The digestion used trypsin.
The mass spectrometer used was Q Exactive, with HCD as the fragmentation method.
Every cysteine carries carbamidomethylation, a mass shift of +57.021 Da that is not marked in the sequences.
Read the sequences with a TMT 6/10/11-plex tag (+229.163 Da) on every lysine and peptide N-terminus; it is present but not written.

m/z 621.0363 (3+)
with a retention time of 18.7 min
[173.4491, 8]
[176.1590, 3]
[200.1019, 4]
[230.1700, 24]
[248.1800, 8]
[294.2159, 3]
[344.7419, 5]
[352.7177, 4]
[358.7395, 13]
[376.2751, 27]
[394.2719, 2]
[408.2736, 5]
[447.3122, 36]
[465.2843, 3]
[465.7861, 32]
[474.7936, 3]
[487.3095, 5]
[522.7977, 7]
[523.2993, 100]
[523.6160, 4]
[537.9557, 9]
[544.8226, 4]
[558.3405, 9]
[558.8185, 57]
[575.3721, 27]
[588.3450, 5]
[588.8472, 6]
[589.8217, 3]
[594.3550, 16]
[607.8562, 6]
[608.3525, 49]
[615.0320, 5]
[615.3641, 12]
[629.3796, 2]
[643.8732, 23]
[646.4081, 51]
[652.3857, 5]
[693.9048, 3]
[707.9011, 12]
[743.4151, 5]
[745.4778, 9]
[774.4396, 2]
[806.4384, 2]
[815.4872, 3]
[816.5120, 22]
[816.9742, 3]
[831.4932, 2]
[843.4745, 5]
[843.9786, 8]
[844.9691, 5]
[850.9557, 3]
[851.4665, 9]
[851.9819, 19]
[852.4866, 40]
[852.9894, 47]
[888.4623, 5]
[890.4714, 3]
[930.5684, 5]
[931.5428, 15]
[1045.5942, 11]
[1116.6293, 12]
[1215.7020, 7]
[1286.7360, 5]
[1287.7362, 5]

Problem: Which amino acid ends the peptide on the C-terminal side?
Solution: Residue: lysine (K).

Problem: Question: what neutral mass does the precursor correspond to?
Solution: Neutral mass = 3 × (m/z − 1.00728) = 1860.087 Da.

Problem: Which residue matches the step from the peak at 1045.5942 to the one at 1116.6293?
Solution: They sit 71.0351 apart, and that matches alanine (A) (residue mass 71.0371).

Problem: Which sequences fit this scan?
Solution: KEVDDAVAQAK
Posterior probability: 99%

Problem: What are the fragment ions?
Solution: int. AQ (200.1019), whole tag (230.1700), b1++ (294.2159), b2++ (358.7395), y1 (376.2751), b3++ (408.2736), y2 (447.3122), b4++ (465.7861), b5++ (523.2993), y3-NH3 (558.3405), b6++ (558.8185), y3 (575.3721), b7++ (608.3525), precursor-H2O+++ (615.0320), precursor-NH3+++ (615.3641), y4-NH3 (629.3796), b8++ (643.8732), y4 (646.4081), b9++ (707.9011), b10++ (743.4151), y5 (745.4778), y6 (816.5120), b4 (930.5684), y7 (931.5428), b5 (1045.5942), b6 (1116.6293), b7 (1215.7020), b8 (1286.7360), b8 iso1 (1287.7362)

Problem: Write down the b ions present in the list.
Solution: b1, b2, b3, b4, b5, b6, b7, b8, b9 and b10.

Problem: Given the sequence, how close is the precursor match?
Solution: Expected m/z 621.0381; deviation -2.9 ppm.